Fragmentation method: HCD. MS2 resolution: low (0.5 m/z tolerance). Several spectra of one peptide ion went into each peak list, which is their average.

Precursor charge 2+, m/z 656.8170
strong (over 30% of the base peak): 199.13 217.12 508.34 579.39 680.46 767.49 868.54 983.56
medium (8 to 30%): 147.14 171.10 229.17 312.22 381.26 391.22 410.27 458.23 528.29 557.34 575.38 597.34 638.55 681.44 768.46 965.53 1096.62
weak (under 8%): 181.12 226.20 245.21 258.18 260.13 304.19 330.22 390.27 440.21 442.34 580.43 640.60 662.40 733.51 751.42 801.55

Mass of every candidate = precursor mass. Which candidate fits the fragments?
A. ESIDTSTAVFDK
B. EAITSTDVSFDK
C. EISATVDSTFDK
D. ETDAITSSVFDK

ESIDTSTAVFDK, option A. Ion types: b and y; matched: 10 for A, 1 for B, 4 for C and 2 for D.

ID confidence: 99%
Fragment assignments: 983.56 (y9), 868.54 (y8), 767.49 (y7), 199.13 (b2-H2O), 217.12 (b2), 680.46 (y6), 508.34 (y4), 579.39 (y5), 147.14 (y1), 528.29 (b5-H2O), 965.53 (y9-H2O), 312.22 (b3-H2O), 1096.62 (y10), 768.46 (y7 isotope), 681.44 (y6 isotope), 391.22 (y3-H2O), 330.22 (b3), 580.43 (y5 isotope), 662.40 (y6-H2O), 245.21 (y2-NH3)